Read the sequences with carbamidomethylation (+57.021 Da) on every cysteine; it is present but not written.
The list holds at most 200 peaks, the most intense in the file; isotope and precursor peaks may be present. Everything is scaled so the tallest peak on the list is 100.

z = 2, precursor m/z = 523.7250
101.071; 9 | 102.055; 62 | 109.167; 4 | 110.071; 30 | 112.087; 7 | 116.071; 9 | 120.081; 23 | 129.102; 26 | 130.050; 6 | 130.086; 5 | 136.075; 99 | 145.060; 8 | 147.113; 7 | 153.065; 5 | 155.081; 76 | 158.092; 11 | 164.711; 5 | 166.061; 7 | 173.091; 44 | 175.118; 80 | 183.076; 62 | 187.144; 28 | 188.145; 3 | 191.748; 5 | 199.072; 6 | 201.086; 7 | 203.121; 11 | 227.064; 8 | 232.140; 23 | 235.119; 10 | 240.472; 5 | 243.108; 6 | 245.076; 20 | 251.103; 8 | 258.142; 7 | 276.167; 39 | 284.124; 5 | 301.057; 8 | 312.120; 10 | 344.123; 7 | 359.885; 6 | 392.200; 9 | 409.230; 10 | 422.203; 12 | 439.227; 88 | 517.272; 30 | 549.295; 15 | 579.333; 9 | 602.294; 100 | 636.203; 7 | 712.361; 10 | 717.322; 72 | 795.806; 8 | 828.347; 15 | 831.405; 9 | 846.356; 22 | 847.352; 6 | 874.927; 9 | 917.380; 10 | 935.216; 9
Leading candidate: EAEDYYTR [99%]
Modifications: none | Chemical formula: C45H63N11O18 | Monoisotopic mass: 1045.4353 Da | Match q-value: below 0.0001 | Precursor neutral mass: 1045.435 Da
Fragment annotation: y1 175.118 | y2 276.167 | y3 439.227 | y4 602.294 | y5 717.322 | y6 846.356 | y7 917.380 | b2 201.086 | y1-NH3 158.092 | y3-NH3 422.203 | y6-H2O 828.347 | b2-H2O 183.076 | b3-H2O 312.120 | a1 102.055 | a2 173.091 | internal ED-H2O 227.064 | internal ED 245.076 | imm R-NH3 112.087 | imm Y 136.075 | y6 isotope 847.352

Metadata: Recorded for this sample: material: cell pellet. Protein cleavage by trypsin. For these measurements the instrument was Q Exactive.